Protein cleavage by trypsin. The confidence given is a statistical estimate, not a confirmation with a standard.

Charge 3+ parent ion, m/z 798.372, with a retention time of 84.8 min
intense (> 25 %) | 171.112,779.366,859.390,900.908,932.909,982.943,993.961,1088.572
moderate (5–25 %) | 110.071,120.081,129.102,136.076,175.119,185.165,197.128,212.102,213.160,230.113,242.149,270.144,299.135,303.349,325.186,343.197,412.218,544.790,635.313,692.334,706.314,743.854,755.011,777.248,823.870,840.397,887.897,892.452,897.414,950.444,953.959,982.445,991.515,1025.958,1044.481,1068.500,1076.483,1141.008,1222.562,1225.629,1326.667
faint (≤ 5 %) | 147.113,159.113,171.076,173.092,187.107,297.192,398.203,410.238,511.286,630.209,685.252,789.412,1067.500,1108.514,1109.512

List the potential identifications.
LGATSVM[Oxidation]AC[Carbamidomethyl]C[Carbamidomethyl]THPVLSGPAYER
Assignment confidence: 99%

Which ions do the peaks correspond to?
110.071 imm H; 136.076 imm Y; 159.113 int. SV-CO; 171.112 b2; 173.092 int. AT; 175.119 y1; 185.165 int. VL-CO; 187.107 int. SV; 197.128 int. PV; 212.102 int. GAT-H2O; 213.160 int. VL; 230.113 int. GAT; 242.149 b3; 325.186 b4-H2O; 343.197 b4; 412.218 b5-H2O; 511.286 b6-H2O; 544.790 y10++; 635.313 y5; 692.334 y6; 743.854 y13++; 779.366 y7; 823.870 y14++; 859.390 y15++; 892.452 y8; 900.908 y16-CH4SO++; 932.909 y16++; 950.444 y17-CH4SO++; 982.445 y17++; 991.515 y9; 993.961 y18-CH4SO++; 1025.958 y18++; 1044.481 y19-CH4SO++; 1076.483 y19++; 1088.572 y10; 1225.629 y11; 1326.667 y12

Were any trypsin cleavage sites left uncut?
Missed sites: 0.

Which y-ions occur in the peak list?
y1, y5, y6, y7, y8, y9, y10, y11, y12, y13, y14, y15, y16, y17, y18 and y19.

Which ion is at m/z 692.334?
What appears at m/z 692.334 is y6, namely the last 6 residues (GPAYER), charge 1+.